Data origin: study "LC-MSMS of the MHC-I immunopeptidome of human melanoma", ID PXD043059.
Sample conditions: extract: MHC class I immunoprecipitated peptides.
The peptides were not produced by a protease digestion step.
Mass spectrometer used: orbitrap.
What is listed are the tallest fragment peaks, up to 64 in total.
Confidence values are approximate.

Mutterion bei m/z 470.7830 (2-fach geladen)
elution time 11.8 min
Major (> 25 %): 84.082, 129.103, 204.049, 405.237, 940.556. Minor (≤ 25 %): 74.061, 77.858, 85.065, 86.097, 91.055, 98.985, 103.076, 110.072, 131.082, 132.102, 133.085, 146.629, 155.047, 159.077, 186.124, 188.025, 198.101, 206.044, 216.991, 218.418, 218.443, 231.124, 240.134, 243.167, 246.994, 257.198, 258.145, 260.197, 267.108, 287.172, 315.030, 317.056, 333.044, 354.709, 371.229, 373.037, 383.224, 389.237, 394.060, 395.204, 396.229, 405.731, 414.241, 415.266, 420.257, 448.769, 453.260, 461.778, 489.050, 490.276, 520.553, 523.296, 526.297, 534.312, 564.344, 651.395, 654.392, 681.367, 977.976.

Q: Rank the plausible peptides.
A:
1. TGKKHEKL	99%

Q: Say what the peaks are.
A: a1 at 74.061, imm. K-NH3 at 84.082, imm. L/I at 86.097, imm. H at 110.072, a2 at 131.082, y1 at 132.102, b2 at 159.077, y2-NH3 at 243.167, y2 at 260.197, b3 at 287.172, y3-H2O at 371.229, y3 at 389.237, internal KHE at 395.204, b7-H2O²⁺ at 396.229, b7²⁺ at 405.237, b4 at 415.266, y7²⁺ at 420.257, p-H2O²⁺ at 461.778, internal KKHE at 523.296, y4 at 526.297, b5-H2O at 534.312, y5 at 654.392, b6 at 681.367, p at 940.556

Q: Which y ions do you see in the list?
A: y1, y2, y3, y4, y5 and y7.